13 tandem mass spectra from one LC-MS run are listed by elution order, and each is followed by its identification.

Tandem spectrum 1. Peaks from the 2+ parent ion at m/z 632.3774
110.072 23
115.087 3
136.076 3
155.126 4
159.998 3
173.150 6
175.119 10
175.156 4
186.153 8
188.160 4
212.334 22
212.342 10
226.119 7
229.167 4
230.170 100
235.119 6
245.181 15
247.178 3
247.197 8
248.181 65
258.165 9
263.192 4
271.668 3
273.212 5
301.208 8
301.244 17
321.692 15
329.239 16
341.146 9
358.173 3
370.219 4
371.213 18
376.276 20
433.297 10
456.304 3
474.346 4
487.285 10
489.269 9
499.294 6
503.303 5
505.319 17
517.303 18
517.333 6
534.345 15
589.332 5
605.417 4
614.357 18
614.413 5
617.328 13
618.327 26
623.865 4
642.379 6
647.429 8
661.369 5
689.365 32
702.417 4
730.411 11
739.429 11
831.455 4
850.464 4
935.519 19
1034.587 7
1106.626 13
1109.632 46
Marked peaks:
376.276  y1
433.297  y2
534.345  y3
647.429  y4
935.519  y6
329.239  b1
489.269  b2
617.328  b3
730.411  b4
831.455  b5
301.244  a1
589.332  a3
702.417  a4
623.865  p-NH3^2+
230.170  tag ion
Top candidate: [TMT6plex]-VC[Carbamidomethyl]QLTGK[TMT6plex]
Conf.: confident, 99%
Likely co-fragmented peptide: [TMT6plex]-AWMAPQDQPHEK[TMT6plex]/3 at m/z 632.67, with b2 487.285, y2 505.319, b3 618.327, y3 642.379, b4 689.365, y4 739.429

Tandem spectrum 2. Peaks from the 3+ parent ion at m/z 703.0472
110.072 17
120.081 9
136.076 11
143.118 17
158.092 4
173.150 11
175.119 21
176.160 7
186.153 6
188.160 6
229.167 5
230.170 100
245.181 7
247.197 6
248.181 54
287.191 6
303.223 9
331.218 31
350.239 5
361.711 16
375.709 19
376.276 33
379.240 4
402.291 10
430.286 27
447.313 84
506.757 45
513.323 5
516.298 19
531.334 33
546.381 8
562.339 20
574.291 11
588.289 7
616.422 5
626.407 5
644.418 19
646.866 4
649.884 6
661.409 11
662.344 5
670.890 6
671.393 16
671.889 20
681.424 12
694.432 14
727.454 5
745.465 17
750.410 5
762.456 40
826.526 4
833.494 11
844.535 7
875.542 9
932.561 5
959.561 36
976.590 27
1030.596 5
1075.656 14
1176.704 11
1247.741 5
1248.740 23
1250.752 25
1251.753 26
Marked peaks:
376.276  y1
447.313  y2
546.381  y3
762.456  y5
833.494  y6
932.561  y7
287.191  b1
516.298  b3
750.410  b5
375.709  b5^2+
506.757  b7^2+
588.289  b8^2+
430.286  y2-NH3
110.072  imm(H)
120.081  imm(F)
136.076  imm(Y)
230.170  tag ion
Top candidate: [TMT6plex]-GQTPHFDYVASEVAK[TMT6plex]
Conf.: confident, 99%
Likely co-fragmented peptide: [TMT6plex]-TVTITVDAK[TMT6plex]/2 at m/z 703.44, with b3 531.334, y3 562.339, b4 644.418, y4 661.409, b5 745.465, b6 844.535, y6 875.542, b7 959.561, y7 976.590, b8 1030.596, y8 1075.656

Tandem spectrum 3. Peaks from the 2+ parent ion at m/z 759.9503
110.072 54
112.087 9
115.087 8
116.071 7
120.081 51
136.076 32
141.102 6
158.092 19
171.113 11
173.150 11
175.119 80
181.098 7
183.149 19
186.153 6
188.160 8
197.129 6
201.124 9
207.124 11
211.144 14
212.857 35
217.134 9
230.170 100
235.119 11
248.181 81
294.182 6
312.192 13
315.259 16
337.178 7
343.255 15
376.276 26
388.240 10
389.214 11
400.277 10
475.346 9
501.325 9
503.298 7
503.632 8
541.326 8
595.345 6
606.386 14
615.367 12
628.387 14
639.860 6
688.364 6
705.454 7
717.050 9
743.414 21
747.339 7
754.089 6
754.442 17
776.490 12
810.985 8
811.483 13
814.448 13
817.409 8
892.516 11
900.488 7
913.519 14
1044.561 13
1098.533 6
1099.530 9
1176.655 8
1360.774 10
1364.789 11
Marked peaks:
376.276  y1
475.346  y2
606.386  y3
705.454  y4
776.490  y5
1176.655  y9
343.255  b1
400.277  b2
628.387  b4
743.414  b5
814.448  b6
913.519  b7
1044.561  b8
315.259  a1
230.170  tag ion
Top candidate: [TMT6plex]-LGLDDAVMVK[TMT6plex]
Conf.: confident, 99%

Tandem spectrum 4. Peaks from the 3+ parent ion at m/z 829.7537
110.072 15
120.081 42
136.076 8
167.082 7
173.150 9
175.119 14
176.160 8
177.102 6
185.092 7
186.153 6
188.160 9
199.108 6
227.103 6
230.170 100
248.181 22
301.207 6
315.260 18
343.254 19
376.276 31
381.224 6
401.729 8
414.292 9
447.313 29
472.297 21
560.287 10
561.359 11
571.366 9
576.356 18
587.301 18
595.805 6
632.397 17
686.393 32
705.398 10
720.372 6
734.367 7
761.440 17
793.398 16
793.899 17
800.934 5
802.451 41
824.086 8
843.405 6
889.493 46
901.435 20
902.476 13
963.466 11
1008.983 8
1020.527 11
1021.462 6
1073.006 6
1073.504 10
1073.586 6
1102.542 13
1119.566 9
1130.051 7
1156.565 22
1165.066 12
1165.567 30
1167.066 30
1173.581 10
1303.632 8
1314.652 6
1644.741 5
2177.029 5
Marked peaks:
376.276  y1
447.313  y2
576.356  y3
705.398  y4
802.451  y5
401.729  y5^2+
1020.527  y7
1314.652  y9
793.398  y11^2+
901.435  y13^2+
1073.006  y16^2+
343.254  b1
472.297  b2
571.366  b3
686.393  b4
902.476  b6
587.301  b8^2+
734.367  b10^2+
843.405  b12^2+
1156.565  b8-NH3
1303.632  b9-NH3
315.260  a1
824.086  p-NH3^3+
167.082  int. SP-H2O
185.092  int. SP
199.108  int. PE-CO
227.103  int. PE
120.081  imm(F)
230.170  tag ion
793.899  y11^2+ isotope
1073.504  y16^2+ isotope
Top candidate: [TMT6plex]-IEVDTDRDFFMSPEEAK[TMT6plex]
Conf.: confident, 99%

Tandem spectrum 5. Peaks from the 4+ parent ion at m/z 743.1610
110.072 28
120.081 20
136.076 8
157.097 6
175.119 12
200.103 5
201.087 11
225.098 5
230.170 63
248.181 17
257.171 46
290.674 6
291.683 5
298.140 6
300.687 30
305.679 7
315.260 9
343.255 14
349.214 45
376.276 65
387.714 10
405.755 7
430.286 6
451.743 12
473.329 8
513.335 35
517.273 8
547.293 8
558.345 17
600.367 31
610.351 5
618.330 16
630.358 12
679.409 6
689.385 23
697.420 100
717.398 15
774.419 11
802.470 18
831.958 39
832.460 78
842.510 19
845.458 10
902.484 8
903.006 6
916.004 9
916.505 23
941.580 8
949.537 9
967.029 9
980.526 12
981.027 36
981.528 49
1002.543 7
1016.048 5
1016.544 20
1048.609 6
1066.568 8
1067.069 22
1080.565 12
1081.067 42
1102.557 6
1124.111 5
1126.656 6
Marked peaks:
376.276  y1
513.335  y2
257.171  y2^2+
600.367  y3
300.687  y3^2+
697.420  y4
349.214  y4^2+
405.755  y5^2+
343.255  b1
430.286  b2
558.345  b3
689.385  b4
802.470  b5
949.537  b6
1048.609  b7
831.958  b12^2+
916.004  b14^2+
980.526  b15^2+
1016.048  b16^2+
1080.565  b17^2+
291.683  y3-H2O^2+
679.409  y4-H2O
902.484  y14-NH3^2+
1002.543  y16-NH3^2+
315.260  a1
201.087  int. AE
225.098  int. SH
298.140  int. PAE
110.072  imm(H)
120.081  imm(F)
230.170  tag ion
Top candidate: [TMT6plex]-LSQMLFVTLREDPAEAEIPSHK[TMT6plex]
Conf.: confident, 99%

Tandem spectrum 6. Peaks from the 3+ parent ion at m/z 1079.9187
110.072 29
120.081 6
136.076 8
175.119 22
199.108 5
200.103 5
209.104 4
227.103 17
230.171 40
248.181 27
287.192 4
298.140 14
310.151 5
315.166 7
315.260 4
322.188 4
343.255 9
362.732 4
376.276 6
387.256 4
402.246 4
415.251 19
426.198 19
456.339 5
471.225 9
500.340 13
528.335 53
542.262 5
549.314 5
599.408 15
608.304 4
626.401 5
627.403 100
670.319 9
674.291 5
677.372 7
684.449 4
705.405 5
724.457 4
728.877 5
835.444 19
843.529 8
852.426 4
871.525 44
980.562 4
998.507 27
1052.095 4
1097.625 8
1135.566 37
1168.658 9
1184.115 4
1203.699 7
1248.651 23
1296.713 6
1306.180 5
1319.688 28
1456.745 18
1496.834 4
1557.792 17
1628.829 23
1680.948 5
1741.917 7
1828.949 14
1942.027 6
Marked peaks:
175.119  y1
402.246  y4
549.314  y5
677.372  y7
835.444  y9
998.507  y10
1135.566  y11
1248.651  y12
1319.688  y13
1456.745  y14
728.877  y14^2+
1557.792  y15
1628.829  y16
1741.917  y17
1828.949  y18
1942.027  y19
1184.115  y23^2+
1306.180  y25^2+
287.192  b1
415.251  b2
528.335  b3
627.403  b4
724.457  b5
871.525  b6
1097.625  b8
1168.658  b9
1296.713  b10
1496.834  b12
1680.948  b14
1052.095  b18^2+
387.256  a2
500.340  a3
599.408  a4
843.529  a6
199.108  int. PE-CO
200.103  int. AQ
209.104  int. HA
227.103  int. PE
298.140  int. PEA
310.151  int. ATH
322.188  int. HAL
426.198  int. PEAQ
471.225  int. PFPE
542.262  int. PFPEA
670.319  int. PFPEAQ
110.072  imm(H)
120.081  imm(F)
136.076  imm(Y)
230.171  tag ion
Top candidate: [TMT6plex]-GQLVPFPEAQLSIATHALHYGTGAFGGLR
Conf.: confident, 99%

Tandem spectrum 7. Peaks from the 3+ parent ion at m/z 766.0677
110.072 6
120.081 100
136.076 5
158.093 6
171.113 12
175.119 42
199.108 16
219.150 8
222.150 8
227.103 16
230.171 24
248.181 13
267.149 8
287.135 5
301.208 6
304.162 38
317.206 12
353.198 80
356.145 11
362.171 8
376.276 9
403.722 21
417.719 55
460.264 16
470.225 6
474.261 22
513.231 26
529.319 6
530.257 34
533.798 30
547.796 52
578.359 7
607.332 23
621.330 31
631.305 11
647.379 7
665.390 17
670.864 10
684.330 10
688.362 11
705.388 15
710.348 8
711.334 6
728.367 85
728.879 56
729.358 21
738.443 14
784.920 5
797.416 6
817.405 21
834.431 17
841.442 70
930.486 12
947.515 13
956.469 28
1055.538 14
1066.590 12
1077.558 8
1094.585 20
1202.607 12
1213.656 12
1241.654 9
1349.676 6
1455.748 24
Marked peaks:
175.119  y1
304.162  y2
530.257  y4
631.305  y5
841.442  y7
956.469  y8
1055.538  y9
1202.607  y10
1349.676  y11
222.150  b2^2+
705.388  b4
353.198  b4^2+
834.431  b5
417.719  b5^2+
947.515  b6
474.261  b6^2+
1094.585  b7
547.796  b7^2+
1241.654  b8
621.330  b8^2+
670.864  b9^2+
1455.748  b10
784.920  b11^2+
158.093  y1-NH3
287.135  y2-NH3
513.231  y4-NH3
710.348  y6-H2O
711.334  y6-NH3
470.225  y8-NH3^2+
688.362  b4-NH3
817.405  b5-NH3
930.486  b6-NH3
1077.558  b7-NH3
1066.590  a7
1213.656  a8
171.113  int. PT-CO
199.108  int. PT
227.103  int. PE
356.145  int. PEE
362.171  int. FVD
120.081  imm(F)
230.171  tag ion
Top candidate: [TMT6plex]-GRFDEIFFVDLPTPEER
Conf.: confident, 99%

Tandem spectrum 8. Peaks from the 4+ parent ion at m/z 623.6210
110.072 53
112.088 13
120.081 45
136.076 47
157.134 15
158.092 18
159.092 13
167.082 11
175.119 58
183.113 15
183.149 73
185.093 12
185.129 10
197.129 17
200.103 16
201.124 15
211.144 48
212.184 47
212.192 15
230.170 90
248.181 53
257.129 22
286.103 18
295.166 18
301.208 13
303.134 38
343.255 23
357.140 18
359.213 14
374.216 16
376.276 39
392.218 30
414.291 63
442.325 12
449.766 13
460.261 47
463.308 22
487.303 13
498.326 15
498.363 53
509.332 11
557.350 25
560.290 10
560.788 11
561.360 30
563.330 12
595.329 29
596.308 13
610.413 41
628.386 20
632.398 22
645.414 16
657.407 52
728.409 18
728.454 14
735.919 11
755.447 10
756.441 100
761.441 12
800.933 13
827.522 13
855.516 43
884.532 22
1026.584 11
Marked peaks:
175.119  y1
374.216  y4
487.303  y5
657.407  y7
884.532  y9
343.255  b1
414.291  b2
610.413  b4
1026.584  b8
158.092  y1-NH3
112.088  imm(R-NH3)
230.170  tag ion
Top candidate: [TMT6plex]-LAPVSNSQVAIAQVQVGLLAGAR
Conf.: probable, 90%

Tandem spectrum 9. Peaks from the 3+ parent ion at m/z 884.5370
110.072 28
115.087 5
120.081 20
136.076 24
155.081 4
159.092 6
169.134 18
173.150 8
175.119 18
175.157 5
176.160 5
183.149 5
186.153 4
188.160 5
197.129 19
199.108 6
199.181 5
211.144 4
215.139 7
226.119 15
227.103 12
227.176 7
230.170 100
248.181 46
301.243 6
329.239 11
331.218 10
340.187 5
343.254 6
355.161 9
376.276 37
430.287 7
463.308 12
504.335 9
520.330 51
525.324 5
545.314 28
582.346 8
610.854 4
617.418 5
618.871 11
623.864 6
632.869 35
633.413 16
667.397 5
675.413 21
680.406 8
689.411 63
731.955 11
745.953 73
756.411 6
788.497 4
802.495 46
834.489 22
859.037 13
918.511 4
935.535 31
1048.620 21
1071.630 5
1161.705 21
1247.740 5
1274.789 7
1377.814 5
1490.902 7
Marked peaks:
376.276  y1
463.308  y2
520.330  y3
633.413  y4
834.489  y6
935.535  y7
1048.620  y8
1161.705  y9
1274.789  y10
331.218  b1
430.287  b2
545.314  b3
525.324  b5^2+
582.346  b6^2+
632.869  b7^2+
1377.814  b8
689.411  b8^2+
1490.902  b9
745.953  b9^2+
802.495  b10^2+
859.037  b11^2+
918.511  y7-NH3
623.864  b7-H2O^2+
680.406  b8-H2O^2+
197.129  int. TL-H2O
199.181  int. LI-CO
215.139  int. TL
227.176  int. LI
120.081  imm(F)
230.170  tag ion
Top candidate: [TMT6plex]-TVDFK[TMT6plex]NTLIILTSNIGSK[TMT6plex]
Conf.: confident, 99%

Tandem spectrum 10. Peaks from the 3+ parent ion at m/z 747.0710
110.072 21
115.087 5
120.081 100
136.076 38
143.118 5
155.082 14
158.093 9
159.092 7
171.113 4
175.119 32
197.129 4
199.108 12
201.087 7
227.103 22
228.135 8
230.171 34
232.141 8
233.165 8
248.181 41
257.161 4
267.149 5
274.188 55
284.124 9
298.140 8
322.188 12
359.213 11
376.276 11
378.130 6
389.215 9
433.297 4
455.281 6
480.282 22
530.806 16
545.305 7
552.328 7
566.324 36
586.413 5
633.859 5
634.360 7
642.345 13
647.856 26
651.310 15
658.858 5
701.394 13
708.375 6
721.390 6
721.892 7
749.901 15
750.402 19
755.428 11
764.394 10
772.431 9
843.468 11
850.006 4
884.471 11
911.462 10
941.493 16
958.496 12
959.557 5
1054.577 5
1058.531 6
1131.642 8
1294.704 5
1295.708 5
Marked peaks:
175.119  y1
232.141  y2
545.305  y5
701.394  y7
772.431  y8
843.468  y9
958.496  y10
359.213  b1
642.345  b3
755.428  b4
884.471  b5
941.493  b6
1054.577  b7
158.093  y1-NH3
159.092  imm(W)
230.171  tag ion
Top candidate: [TMT6plex]-EPWLEGLNLDAAGVAIEGR
Conf.: confident, 99%

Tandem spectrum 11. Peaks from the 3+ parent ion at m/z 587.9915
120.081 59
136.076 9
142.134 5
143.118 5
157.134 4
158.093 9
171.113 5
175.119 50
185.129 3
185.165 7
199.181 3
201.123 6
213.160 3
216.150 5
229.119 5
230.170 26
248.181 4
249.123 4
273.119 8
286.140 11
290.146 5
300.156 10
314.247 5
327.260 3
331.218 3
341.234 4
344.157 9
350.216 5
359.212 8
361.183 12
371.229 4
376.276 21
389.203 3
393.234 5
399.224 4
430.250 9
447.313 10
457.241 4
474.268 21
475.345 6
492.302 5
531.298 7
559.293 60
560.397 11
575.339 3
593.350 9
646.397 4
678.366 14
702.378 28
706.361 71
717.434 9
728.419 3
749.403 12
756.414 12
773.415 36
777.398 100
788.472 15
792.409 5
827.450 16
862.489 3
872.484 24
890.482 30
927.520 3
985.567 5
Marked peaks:
175.119  y1
290.146  y2
361.183  y3
474.268  y4
702.378  y6
773.415  y7
872.484  y8
985.567  y9
359.212  b1
430.250  b2
559.293  b3
706.361  b4
777.398  b5
890.482  b6
158.093  y1-NH3
273.119  y2-NH3
344.157  y3-NH3
457.241  y4-NH3
331.218  a1
531.298  a3
678.366  a4
749.403  a5
862.489  a6
143.118  int. VA-CO
157.134  int. AI-CO
171.113  int. VA
185.129  int. AI
185.165  int. IV-CO
201.123  int. DI-CO
213.160  int. IV
229.119  int. DI
286.140  int. VAD
300.156  int. ADI
399.224  int. IVAD
120.081  imm(F)
230.170  tag ion
Top candidate: [TMT6plex]-EAEFAIVADIIADR
Conf.: confident, 99%

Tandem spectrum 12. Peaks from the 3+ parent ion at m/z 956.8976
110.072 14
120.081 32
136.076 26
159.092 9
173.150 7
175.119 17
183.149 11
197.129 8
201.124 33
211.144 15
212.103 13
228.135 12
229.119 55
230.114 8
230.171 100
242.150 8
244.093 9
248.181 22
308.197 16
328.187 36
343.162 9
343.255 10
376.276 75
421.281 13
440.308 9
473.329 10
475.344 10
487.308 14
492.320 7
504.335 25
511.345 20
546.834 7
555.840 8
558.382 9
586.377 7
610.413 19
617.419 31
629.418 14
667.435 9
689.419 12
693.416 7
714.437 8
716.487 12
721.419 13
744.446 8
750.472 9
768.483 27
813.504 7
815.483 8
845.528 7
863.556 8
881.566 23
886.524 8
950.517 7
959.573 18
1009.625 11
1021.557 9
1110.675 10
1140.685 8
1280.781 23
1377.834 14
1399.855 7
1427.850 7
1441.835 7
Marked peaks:
376.276  y1
475.344  y2
693.416  y4
950.517  y7
1021.557  y8
1441.835  y12
721.419  y12^2+
440.308  b2
511.345  b3
610.413  b4
667.435  b5
768.483  b6
881.566  b7
1009.625  b8
1110.675  b9
1280.781  b11
1427.850  b12
558.382  y3-CH4SO
629.418  y4-CH4SO
744.446  y5-CH4SO
815.483  y6-CH4SO
886.524  y7-CH4SO
1377.834  y12-CH4SO
689.419  y12-CH4SO^2+
750.472  b6-H2O
863.556  b7-H2O
1399.855  a12
228.135  int. AVG
308.197  int. PPI
421.281  int. PPII
492.320  int. PPIIA
120.081  imm(F)
230.171  tag ion
Top candidate: [TMT6plex]-PIAVGTIQTLGFPPIIAAADAM[Oxidation]VK[TMT6plex]
Conf.: confident, 99%

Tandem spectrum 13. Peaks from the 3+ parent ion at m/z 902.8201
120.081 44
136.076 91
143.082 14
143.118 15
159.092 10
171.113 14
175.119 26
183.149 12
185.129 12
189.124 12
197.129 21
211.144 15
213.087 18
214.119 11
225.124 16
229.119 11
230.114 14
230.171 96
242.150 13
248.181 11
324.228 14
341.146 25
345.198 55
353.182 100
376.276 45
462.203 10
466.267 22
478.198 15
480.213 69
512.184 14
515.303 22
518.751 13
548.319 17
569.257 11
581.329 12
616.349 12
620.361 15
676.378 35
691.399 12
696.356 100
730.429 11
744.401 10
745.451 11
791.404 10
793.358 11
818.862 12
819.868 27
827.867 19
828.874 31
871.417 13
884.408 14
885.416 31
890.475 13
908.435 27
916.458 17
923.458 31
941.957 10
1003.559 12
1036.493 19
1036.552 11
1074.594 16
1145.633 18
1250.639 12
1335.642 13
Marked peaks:
175.119  y1
548.319  y4
676.378  y5
791.404  y6
890.475  y7
1003.559  y8
1074.594  y9
1145.633  y10
581.329  b3
696.356  b4
908.435  b6
1036.493  b7
1335.642  b10
341.146  int. PDQ
569.257  int. PDQLD
120.081  imm(F)
136.076  imm(Y)
230.171  tag ion
Top candidate: [TMT6plex]-FGFDPDQLDALLAALVDQPYLR
Conf.: confident, 99%

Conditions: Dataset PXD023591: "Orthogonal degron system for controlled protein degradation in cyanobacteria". Material from Synechococcus elongatus PCC 7942 = FACHB-805 was analysed. Experimental condition: strain: PCC 7942; method: TMT labelling, nanoLC-MS/MS Q Exactive HF-X, HCD DDA; mixed conditions: uninduced, 2 h induced, 4 h induced degron system (3 replicates each). The digestion used trypsin.